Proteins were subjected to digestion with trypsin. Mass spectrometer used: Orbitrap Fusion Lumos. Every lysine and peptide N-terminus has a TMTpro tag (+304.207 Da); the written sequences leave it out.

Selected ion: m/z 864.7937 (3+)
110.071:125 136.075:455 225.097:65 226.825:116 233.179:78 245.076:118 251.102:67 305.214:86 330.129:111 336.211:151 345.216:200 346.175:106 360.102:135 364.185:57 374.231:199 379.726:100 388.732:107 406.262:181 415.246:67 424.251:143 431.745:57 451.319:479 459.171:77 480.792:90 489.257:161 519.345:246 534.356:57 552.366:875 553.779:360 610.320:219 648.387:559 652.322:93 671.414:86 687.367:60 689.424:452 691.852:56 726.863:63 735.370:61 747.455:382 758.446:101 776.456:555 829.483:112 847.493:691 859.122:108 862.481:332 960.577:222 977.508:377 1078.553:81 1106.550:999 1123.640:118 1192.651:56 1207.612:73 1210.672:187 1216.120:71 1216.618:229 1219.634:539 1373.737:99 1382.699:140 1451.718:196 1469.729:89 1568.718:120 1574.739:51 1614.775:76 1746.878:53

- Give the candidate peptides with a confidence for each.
  TIEVDDELYSYIASHTK
Assignment confidence: confident, 99%

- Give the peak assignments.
  m/z 451.319: y1
m/z 552.366: y2
m/z 689.424: y3
m/z 345.216: y3 2+
m/z 776.456: y4
m/z 388.732: y4 2+
m/z 847.493: y5
m/z 424.251: y5 2+
m/z 960.577: y6
m/z 480.792: y6 2+
m/z 1123.640: y7
m/z 1210.672: y8
m/z 1373.737: y9
m/z 687.367: y9 2+
m/z 406.262: b1
m/z 519.345: b2
m/z 648.387: b3
m/z 747.455: b4
m/z 862.481: b5
m/z 977.508: b6
m/z 1106.550: b7
m/z 1219.634: b8
m/z 1382.699: b9
m/z 1469.729: b10
m/z 534.356: y2-H2O
m/z 671.414: y3-H2O
m/z 336.211: y3-H2O 2+
m/z 758.446: y4-H2O
m/z 379.726: y4-H2O 2+
m/z 829.483: y5-H2O
m/z 415.246: y5-H2O 2+
m/z 1192.651: y8-H2O
m/z 1451.718: b10-H2O
m/z 1614.775: b11-H2O
m/z 1078.553: a7
m/z 859.122: parent-NH3 3+
m/z 225.097: int SH
m/z 245.076: int DE
m/z 251.102: int YS
m/z 330.129: int VDD
m/z 346.175: int LYS-H2O
m/z 360.102: int DDE
m/z 364.185: int LYS
m/z 459.171: int EVDD
m/z 110.071: imm. H
m/z 136.075: imm. Y
m/z 305.214: intact tag